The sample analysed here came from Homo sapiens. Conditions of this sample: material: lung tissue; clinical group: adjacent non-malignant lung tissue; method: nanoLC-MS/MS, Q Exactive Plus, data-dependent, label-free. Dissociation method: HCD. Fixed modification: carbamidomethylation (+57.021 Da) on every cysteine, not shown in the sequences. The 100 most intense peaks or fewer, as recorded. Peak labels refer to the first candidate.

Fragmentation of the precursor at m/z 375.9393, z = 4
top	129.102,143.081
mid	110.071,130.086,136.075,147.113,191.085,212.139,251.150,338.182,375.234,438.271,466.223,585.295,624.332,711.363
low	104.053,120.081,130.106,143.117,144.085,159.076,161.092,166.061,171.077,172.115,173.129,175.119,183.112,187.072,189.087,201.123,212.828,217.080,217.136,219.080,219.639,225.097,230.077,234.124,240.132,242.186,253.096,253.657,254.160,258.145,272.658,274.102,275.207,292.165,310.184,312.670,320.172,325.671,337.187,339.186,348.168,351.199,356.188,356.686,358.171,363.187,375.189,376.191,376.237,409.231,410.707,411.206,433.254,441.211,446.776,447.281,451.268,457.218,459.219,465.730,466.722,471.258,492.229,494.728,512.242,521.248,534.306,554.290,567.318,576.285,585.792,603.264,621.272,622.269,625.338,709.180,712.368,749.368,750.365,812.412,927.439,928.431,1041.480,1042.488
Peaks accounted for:
y1 +K 147.11
y2 +K 275.21
y3 +Y 438.27
y3++ 219.64
y4 +E 567.32
y5 +G 624.33
y5++ 312.67
y6 +S 711.36
y6++ 356.19
y7 +T 812.41
y8 +D 927.44
y9 +N 1041.48
y9++ 521.25
y10++ +K 585.30
b2 +SM 219.08
y1-H2O 129.10
y1-NH3 130.09
y9-H2O++ 512.24
y10-H2O++ 576.29
a2 191.09
internal SGE 274.10
internal KND 358.17
internal KNDT 459.22
internal IKND 471.26
Imm-M 104.05
Imm-Y 136.08
y1-H2O 13C 130.11
y6++ 13C 356.69
y10++ 13C 585.79
y5 13C 625.34
y6 13C 712.37
y9 13C 1042.49
Rank 1: SMIKNDTSGEYKK, 0.99
Mods: none | Calculated mass: 1499.7290 Da | Precursor mass error: -0.6 ppm | Explained intensity: 47% | Bonds covered: 11 of 12 | Species: Homo sapiens